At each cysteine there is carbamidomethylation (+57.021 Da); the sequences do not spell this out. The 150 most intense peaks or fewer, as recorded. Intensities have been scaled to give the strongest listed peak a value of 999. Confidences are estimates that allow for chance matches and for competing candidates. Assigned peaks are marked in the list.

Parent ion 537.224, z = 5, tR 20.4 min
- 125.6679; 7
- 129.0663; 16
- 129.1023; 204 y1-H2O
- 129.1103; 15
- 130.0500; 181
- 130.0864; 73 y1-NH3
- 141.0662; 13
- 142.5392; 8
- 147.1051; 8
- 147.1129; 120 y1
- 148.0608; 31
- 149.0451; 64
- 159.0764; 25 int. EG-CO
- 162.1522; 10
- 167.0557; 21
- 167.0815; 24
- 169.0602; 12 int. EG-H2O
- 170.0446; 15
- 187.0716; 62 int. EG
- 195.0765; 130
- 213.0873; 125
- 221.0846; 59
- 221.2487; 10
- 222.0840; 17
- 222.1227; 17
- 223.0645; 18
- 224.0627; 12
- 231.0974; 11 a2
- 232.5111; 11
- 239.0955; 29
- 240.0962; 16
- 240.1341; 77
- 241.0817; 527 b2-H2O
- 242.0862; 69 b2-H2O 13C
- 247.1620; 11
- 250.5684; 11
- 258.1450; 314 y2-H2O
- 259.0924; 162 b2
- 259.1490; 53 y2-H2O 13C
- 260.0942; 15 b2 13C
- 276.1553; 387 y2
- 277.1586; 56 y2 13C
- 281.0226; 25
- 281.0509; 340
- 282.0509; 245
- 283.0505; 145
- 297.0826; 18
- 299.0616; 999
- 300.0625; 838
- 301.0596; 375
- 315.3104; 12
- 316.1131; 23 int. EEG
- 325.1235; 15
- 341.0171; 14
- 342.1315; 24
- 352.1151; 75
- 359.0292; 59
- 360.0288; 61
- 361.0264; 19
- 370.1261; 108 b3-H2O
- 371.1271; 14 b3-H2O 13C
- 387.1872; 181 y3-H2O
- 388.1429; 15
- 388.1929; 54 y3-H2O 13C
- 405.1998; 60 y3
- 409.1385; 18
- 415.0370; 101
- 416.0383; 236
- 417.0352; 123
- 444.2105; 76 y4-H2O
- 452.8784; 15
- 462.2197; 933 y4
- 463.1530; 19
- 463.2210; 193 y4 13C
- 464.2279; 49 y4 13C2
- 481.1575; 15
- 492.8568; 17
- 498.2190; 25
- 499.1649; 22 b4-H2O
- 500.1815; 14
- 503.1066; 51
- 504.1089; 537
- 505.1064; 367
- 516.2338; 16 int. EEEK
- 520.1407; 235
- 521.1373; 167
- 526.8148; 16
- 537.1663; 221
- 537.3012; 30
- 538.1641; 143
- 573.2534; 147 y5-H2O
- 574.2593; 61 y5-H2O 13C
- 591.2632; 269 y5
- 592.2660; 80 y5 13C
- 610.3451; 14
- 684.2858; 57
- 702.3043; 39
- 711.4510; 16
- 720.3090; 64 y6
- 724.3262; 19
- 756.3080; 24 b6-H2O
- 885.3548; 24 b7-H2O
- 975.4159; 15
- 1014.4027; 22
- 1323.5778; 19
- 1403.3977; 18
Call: EEEEEKEEEKDKGDEEEEGEEK
Match probability: 90%
Theoretical neutral mass: 2681.0835 Da
Bonds covered: 7 of 21
Protein match: Calnexin (CANX, P27824)
Residues: 526-547
Organism: Homo sapiens

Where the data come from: The material is from Homo sapiens. Digestion was done with trypsin. The method of fragmentation was HCD.